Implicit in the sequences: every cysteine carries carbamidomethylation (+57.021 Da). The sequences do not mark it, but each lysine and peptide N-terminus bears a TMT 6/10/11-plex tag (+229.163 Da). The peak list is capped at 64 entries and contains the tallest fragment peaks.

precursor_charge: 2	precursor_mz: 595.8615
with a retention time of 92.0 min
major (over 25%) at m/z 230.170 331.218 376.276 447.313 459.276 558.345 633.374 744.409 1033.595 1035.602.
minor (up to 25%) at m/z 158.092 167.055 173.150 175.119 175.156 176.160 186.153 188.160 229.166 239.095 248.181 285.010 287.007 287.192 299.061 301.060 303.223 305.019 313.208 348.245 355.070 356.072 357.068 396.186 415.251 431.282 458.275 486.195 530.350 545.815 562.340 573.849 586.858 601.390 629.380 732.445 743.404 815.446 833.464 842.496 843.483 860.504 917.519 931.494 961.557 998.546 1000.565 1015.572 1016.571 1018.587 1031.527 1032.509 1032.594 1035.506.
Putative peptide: TQVADAK
Match confidence: very high, 99%
Alternative assignments: none
Molecular formula: C46[13C]8H93N11[15N]2O16
Precursor error: +1.0 ppm
Cleavages seen: 6 of 6
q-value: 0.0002
Protein match: Inter-alpha-trypsin inhibitor heavy chain H2 (ITIH2, P19823)
Protein positions: 368-374
Neutral mass: 1189.708 Da
Order taken from the database: none
Ions assigned: y1 376.276; y2 447.313; y3 562.340; y4 633.374; y5 732.445; y6 860.504; b1 331.218; b2 459.276; b3 558.345; b4 629.380; b5 744.409; b6 815.446; y6-H2O 842.496; y6-NH3 843.483; a1 303.223; a2 431.282; a3 530.350; a4 601.390; precursor-H2O++ 586.858; intact tag 230.170

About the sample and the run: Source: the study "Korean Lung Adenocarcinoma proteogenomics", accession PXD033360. Species of origin: Homo sapiens. Digestion was done with trypsin. Spectra from Q Exactive, fragmentation method HCD.